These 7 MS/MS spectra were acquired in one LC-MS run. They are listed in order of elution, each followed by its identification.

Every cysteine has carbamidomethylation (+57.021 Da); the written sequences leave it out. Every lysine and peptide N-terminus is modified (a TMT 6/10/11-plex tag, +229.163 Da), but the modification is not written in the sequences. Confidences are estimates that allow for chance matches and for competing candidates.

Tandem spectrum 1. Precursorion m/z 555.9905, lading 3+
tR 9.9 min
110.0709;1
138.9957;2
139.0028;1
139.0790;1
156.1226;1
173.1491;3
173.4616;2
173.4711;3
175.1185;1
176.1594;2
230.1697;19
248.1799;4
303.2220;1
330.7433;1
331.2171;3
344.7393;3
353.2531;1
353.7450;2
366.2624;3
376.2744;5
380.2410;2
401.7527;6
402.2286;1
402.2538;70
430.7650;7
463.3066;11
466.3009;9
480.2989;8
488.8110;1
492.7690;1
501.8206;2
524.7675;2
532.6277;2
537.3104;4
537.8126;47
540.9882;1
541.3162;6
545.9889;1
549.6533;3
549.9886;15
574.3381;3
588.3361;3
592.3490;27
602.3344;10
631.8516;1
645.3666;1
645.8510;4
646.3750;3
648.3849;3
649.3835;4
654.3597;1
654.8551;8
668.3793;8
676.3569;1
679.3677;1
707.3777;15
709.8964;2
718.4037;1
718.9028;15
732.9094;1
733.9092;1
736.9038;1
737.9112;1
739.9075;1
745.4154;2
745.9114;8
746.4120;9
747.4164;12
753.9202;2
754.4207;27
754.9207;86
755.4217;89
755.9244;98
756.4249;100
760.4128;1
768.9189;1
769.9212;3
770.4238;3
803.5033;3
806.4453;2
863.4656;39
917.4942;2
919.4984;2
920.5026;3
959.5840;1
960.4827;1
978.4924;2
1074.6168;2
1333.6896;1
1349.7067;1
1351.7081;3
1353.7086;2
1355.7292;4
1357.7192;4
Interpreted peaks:
y1 +K	376.2744
y2 +S	463.3066
y3 +E	592.3490
y4 +D	707.3777
y5 +V	806.4453
y6 +G	863.4656
y7 +D	978.4924
y8++ +K	668.3793
b1 +T	331.2171
b2++ +K	344.7393
b3 +D	803.5033
b3++	402.2538
b4++ +G	430.7650
b5 +V	959.5840
b5++	480.2989
b6 +D	1074.6168
b6++	537.8126
b7++ +E	602.3344
b8++ +S	645.8510
y3-H2O	574.3381
y7-H2O	960.4827
a1	303.2220
p-H2O+++	549.9886
whole tag	230.1697
Candidate sequences: {"TKDGVDESK": "99%"}

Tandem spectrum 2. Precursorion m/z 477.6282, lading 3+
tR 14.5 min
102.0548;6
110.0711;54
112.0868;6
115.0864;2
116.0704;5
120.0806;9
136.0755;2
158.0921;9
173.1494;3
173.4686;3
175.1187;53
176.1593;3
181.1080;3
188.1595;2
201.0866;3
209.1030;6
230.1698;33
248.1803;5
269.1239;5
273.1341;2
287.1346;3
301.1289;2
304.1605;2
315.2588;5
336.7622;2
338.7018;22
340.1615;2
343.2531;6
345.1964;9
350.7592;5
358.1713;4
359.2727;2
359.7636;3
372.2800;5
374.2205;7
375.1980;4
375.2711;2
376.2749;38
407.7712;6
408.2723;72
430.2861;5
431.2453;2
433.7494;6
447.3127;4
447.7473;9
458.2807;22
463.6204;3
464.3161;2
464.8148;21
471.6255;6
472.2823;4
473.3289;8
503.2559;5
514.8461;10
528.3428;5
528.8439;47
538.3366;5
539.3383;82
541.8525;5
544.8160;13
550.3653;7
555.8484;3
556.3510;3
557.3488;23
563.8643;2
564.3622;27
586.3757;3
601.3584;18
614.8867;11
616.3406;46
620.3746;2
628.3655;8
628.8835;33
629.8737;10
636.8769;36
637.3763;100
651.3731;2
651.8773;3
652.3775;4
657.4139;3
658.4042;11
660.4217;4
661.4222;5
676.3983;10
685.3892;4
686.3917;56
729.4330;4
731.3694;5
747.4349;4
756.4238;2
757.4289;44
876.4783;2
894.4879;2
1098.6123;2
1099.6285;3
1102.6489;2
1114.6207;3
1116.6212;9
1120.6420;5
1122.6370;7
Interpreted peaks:
y1 +R	175.1187
y2 +E	304.1605
y3 +A	375.1980
y4 +Q	503.2559
y5 +L	616.3406
y6 +D	731.3694
y7++ +K	544.8160
b1 +L	343.2531
b2++ +K	350.7592
b3++ +D	408.2723
b4++ +L	464.8148
b5++ +Q	528.8439
b6++ +A	564.3622
b7++ +E	628.8835
y1-NH3	158.0921
y2-NH3	287.1346
y3-NH3	358.1713
b6-NH3++	555.8484
b7-NH3++	620.3746
a1	315.2588
p-H2O+++	471.6255
internal-KDL	586.3757
E immonium	102.0548
R-NH3 immonium	112.0868
whole tag	230.1698
b6-NH3++ isotope	556.3510
Candidate sequences: {"LKDLQAER": "99%"}
Another precursor seems to contribute: DIVEAHYK [z=3] - y1 376.2749, b2 458.2807, y2 539.3383, b3 557.3488, y3 676.3983, b4 686.3917, y4 747.4349, b5 757.4289, y5 876.4783, b6 894.4879

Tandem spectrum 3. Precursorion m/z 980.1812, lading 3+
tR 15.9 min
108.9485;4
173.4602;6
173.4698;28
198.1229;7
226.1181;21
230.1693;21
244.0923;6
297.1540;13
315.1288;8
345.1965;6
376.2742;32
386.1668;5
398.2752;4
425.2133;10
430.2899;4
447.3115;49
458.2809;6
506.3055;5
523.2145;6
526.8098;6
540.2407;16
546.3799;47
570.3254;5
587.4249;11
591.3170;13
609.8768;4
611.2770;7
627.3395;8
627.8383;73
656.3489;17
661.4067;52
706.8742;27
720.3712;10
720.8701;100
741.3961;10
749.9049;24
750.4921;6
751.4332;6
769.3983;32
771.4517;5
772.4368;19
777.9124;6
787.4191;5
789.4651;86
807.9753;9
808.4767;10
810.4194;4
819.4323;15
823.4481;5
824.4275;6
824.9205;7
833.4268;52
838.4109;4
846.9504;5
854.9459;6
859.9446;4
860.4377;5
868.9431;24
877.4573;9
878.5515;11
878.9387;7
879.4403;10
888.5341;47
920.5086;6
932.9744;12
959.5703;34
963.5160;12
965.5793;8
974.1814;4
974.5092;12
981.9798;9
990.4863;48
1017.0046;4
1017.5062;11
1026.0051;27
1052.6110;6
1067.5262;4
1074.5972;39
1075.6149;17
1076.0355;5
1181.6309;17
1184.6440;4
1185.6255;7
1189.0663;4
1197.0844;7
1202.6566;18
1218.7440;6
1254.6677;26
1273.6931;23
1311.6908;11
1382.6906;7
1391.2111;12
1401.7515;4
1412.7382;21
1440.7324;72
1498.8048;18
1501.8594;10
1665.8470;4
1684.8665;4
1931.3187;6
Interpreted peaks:
y1 +K	376.2742
y2 +A	447.3115
y3 +V	546.3799
y4 +D	661.4067
y5 +Q	789.4651
y6 +V	888.5341
y7 +A	959.5703
y8 +D	1074.5972
y9 +Q	1202.6566
y10 +A	1273.6931
y11 +Q	1401.7515
y12 +P	1498.8048
y12++	749.9049
y14 +GE	1684.8665
b1 +K	587.4249
b2 +Y	750.4921
b3 +Q	878.5515
b4 +S	965.5793
b5 +S	1052.6110
b5++	526.8098
b6++ +S	570.3254
b7 +D	1254.6677
b7++	627.8383
b8 +G	1311.6908
b8++	656.3489
b9 +E	1440.7324
b9++	720.8701
b10++ +P	769.3983
b11 +Q	1665.8470
b11++	833.4268
b12++ +A	868.9431
b13++ +Q	932.9744
b14++ +D	990.4863
b15++ +A	1026.0051
b18++ +VQD	1197.0844
y2-NH3	430.2899
y5-H2O	771.4517
y5-NH3	772.4368
y9-H2O	1184.6440
y9-NH3	1185.6255
y12-NH3++	741.3961
b11-H2O++	824.4275
b11-NH3++	824.9205
b12-H2O++	859.9446
b12-NH3++	860.4377
b14-NH3++	981.9798
b15-H2O++	1017.0046
a9	1412.7382
p-H2O+++	974.1814
p-NH3+++	974.5092
internal-PQ-CO	198.1229
internal-PQ	226.1181
internal-QD	244.0923
internal-PQA	297.1540
internal-AQD	315.1288
internal-AQDA	386.1668
internal-PQAQ	425.2133
internal-PQAQD	540.2407
internal-PQAQDA	611.2770
whole tag	230.1693
Candidate sequences: {"KYQSSSDGEPQAQDAVQDVAK": "99%"}

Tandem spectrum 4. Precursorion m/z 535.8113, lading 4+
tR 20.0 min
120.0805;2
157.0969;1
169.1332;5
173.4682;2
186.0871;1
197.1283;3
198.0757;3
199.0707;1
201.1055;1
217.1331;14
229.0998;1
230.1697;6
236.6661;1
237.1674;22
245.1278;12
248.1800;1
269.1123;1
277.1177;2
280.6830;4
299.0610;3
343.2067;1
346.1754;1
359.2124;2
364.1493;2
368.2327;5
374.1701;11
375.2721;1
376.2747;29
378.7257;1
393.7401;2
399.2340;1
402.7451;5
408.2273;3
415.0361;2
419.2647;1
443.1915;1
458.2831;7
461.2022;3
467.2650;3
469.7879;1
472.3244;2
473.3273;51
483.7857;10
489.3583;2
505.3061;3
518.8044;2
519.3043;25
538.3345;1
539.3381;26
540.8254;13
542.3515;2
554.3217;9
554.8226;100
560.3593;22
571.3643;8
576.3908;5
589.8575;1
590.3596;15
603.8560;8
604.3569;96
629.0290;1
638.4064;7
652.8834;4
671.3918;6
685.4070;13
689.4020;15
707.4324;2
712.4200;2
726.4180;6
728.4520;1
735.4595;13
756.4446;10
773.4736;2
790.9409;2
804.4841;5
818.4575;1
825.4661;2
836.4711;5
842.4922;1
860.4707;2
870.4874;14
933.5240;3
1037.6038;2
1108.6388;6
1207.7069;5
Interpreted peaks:
y1 +K	376.2747
y2 +P	473.3273
y2++	237.1674
y3 +S	560.3593
y3++	280.6830
y4 +E	689.4020
y5 +F	836.4711
y6 +P	933.5240
y6++	467.2650
b3++ +SKY	419.2647
b4++ +E	483.7857
b5 +A	1037.6038
b5++	519.3043
b6 +A	1108.6388
b6++	554.8226
b7 +V	1207.7069
b7++	604.3569
b8++ +P	652.8834
b9++ +F	726.4180
b10++ +E	790.9409
y3-H2O	542.3515
y4-H2O	671.3918
y5-H2O	818.4575
internal-VP-CO	169.1332
internal-VP	197.1283
internal-PF-CO	217.1331
internal-PF	245.1278
internal-FE	277.1177
internal-YEA	364.1493
internal-PFE	374.1701
internal-PFES	461.2022
F immonium	120.0805
whole tag	230.1697
Candidate sequences: {"SKYEAAVPFESPK": "99%"}

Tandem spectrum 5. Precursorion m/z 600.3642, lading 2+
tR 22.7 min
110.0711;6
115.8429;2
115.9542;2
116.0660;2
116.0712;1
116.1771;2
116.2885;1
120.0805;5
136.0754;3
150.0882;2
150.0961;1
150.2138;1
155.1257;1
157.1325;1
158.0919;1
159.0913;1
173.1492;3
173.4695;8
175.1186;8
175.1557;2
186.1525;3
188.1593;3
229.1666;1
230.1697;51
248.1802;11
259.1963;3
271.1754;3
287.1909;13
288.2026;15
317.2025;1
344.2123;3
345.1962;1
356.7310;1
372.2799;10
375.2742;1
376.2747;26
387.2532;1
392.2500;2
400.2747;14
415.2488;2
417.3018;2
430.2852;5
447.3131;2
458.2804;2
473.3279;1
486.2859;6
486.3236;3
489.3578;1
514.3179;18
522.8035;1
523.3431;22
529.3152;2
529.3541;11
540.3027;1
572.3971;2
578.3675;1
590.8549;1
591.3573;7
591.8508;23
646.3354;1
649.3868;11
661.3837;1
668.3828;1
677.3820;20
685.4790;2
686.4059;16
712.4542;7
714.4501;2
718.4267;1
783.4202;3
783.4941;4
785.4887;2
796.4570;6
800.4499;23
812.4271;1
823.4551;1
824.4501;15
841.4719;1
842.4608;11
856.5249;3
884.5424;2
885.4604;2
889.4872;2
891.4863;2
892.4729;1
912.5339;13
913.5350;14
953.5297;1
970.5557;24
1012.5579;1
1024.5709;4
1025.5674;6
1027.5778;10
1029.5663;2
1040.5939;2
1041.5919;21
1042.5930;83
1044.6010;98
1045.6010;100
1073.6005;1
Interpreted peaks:
y1 +R	175.1186
y2 +L	288.2026
y6	714.4501
y7 +A	785.4887
y8 +A	856.5249
b1 +N	344.2123
b2 +A	415.2488
b3 +A	486.2859
b5 +II	712.4542
b6 +A	783.4941
b7 +E	912.5339
y1-NH3	158.0919
y2-NH3	271.1754
a2	387.2532
a7	884.5424
p-H2O++	591.3573
p-NH3++	591.8508
whole tag	230.1697
b7 isotope	913.5350
Candidate sequences: {"NAAIIAELR": "90%"}

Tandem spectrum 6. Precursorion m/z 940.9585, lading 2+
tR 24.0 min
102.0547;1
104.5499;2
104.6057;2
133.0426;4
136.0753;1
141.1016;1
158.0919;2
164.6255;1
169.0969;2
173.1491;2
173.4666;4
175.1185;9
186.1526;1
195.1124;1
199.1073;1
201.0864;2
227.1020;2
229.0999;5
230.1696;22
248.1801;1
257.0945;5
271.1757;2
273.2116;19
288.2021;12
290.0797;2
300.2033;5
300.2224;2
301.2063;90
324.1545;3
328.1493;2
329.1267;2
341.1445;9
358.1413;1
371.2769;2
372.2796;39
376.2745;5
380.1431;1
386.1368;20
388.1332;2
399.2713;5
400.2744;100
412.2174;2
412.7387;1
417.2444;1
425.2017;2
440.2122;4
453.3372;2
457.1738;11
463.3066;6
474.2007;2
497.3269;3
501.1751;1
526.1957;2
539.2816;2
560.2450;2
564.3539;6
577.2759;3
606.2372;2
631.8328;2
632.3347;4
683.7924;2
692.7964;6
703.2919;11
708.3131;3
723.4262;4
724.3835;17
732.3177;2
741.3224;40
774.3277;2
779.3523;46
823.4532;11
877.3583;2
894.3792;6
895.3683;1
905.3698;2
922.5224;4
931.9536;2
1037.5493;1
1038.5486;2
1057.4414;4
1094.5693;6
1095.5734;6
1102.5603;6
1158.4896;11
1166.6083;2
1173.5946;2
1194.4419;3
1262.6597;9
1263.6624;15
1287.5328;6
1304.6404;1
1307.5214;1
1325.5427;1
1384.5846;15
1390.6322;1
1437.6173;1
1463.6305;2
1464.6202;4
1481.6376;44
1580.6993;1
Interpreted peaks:
y1 +R	175.1185
y2 +L	288.2021
y3 +E	417.2444
y4 +C	577.2759
y5 +M	708.3131
y6 +A	779.3523
y7 +D	894.3792
y8 +Y	1057.4414
y9 +T	1158.4896
y10 +E	1287.5328
y11 +P	1384.5846
y11++	692.7964
y12 +P	1481.6376
y12++	741.3224
y13 +V	1580.6993
b1 +A	301.2063
b2 +V	400.2744
b3 +P	497.3269
b5 +PE	723.4262
b8 +TYD	1102.5603
b9 +A	1173.5946
b10 +M	1304.6404
y1-NH3	158.0919
y2-NH3	271.1757
y4-NH3	560.2450
y7-NH3	877.3583
y11-H2O++	683.7924
y12-H2O	1463.6305
y12-NH3	1464.6202
y12-H2O++	732.3177
a1	273.2116
a2	372.2796
p-H2O++	931.9536
internal-PP	195.1124
internal-PE-CO	199.1073
internal-PE	227.1020
internal-CE	290.0797
internal-PPE	324.1545
internal-PET	328.1493
internal-TYD	380.1431
internal-PPET	425.2017
internal-PETYD	606.2372
internal-PPETYD	703.2919
E immonium	102.0547
C(cam) immonium	133.0426
Y immonium	136.0753
whole tag	230.1696
Candidate sequences: {"AVPPETYDAMCELR": "99%"}

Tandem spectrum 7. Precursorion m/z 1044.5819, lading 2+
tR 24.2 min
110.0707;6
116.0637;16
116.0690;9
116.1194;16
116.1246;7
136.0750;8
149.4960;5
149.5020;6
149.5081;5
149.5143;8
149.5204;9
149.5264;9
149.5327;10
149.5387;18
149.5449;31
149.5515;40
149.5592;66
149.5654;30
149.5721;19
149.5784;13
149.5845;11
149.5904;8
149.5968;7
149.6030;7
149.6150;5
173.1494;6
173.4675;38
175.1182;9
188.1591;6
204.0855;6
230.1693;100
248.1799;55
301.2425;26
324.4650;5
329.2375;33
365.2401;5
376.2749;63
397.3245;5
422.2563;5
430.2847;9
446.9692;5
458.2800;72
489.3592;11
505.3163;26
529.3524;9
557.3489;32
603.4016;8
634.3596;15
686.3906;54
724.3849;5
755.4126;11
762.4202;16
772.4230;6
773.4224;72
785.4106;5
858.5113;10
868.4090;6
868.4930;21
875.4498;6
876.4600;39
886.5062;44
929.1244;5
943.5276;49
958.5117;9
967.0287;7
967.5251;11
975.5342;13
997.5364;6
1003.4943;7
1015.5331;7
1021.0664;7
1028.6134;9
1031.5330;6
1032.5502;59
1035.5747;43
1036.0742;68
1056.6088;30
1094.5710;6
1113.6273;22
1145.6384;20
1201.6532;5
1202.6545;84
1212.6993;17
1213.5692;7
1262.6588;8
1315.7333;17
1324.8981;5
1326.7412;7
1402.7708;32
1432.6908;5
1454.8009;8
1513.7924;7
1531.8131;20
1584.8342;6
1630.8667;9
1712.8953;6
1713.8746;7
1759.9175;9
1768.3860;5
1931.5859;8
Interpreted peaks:
y1 +K	376.2749
y2 +E	505.3163
y3 +E	634.3596
y4 +Q	762.4202
y5 +N	876.4600
y6 +V	975.5342
y7 +G	1032.5502
y8 +L	1145.6384
y9 +G	1202.6545
y10 +I	1315.7333
y11 +S	1402.7708
y12 +E	1531.8131
y13 +V	1630.8667
y14 +E	1759.9175
b1 +V	329.2375
b2 +E	458.2800
b3 +V	557.3489
b4 +E	686.3906
b5 +S	773.4224
b6 +I	886.5062
b7 +G	943.5276
b8 +L	1056.6088
b9 +G	1113.6273
b10 +V	1212.6993
b11 +N	1326.7412
b12 +Q	1454.8009
b14 +EE	1712.8953
y12-H2O	1513.7924
b5-H2O	755.4126
b6-H2O	868.4930
a1	301.2425
a2	430.2847
a3	529.3524
a6	858.5113
a8	1028.6134
p-H2O++	1035.5747
p-NH3++	1036.0742
whole tag	230.1693
Candidate sequences: {"VEVESIGLGVNQEEK": "99%"}

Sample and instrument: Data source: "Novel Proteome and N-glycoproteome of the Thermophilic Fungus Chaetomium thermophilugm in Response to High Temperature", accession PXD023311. The sample analysed here came from Thermochaetoides thermophila. The study asks how the thermophilic fungus Chaetomium thermophilum adapts to high temperature. Mycelia grown for 3 days at the minimum, optimum and maximum growth temperatures (30, 50 and 55 °C) were compared by TMT-labelled quantitative proteomics and HILIC-enriched N-glycoproteomics. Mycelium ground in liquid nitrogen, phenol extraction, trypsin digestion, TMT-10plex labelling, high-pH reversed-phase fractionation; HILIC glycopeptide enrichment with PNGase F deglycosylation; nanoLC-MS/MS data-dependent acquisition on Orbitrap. Digestion protease: trypsin. Instrument and fragmentation method: Q Exactive Plus, HCD.